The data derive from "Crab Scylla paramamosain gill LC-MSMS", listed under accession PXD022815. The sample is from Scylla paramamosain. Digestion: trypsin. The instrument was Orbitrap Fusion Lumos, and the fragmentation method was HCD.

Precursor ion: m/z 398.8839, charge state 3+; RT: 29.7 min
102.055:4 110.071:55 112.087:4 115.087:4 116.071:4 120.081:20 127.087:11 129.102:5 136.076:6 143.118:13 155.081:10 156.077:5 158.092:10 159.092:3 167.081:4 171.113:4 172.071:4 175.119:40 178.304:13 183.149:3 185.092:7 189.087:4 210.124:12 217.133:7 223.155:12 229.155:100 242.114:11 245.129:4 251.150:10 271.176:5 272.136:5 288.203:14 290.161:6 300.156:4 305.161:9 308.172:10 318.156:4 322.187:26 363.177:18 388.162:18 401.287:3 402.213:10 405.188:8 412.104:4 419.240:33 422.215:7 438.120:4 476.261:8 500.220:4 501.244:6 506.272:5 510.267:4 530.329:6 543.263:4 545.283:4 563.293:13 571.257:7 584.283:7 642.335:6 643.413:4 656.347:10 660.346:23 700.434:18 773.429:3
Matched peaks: {"175.119": "y1", "322.187": "y2", "419.240": "y3", "210.124": "y3²⁺", "506.272": "y4", "563.293": "y5", "660.346": "y6", "773.429": "y7", "172.071": "b2", "422.215": "b4", "158.092": "y1-NH3", "305.161": "y2-NH3", "402.213": "y3-NH3", "245.129": "y4-NH3²⁺", "545.283": "y5-H2O", "642.335": "y6-H2O", "405.188": "b4-NH3", "127.087": "PG-CO internal", "143.118": "GI-CO internal", "155.081": "PG internal", "167.081": "SP-H2O internal", "171.113": "GI internal", "185.092": "SP internal", "223.155": "IH-CO internal", "242.114": "PGS internal", "251.150": "IH internal", "308.172": "GIH internal", "110.071": "immonium H", "112.087": "immonium R-NH3", "120.081": "immonium F"}
Candidate: NGIHIPGSPFR
Confidence in the match: firm, 99%
Alternatives: none
Modifications: none
Calculated mass: 1193.6305 Da
Mass error: -0.6 ppm
Explained intensity: 54%
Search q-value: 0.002
Measured neutral mass: 1193.630 Da
Specificity: one end was not made by the enzyme
Order not fixed by the main ion series: N1-G2, I3-H4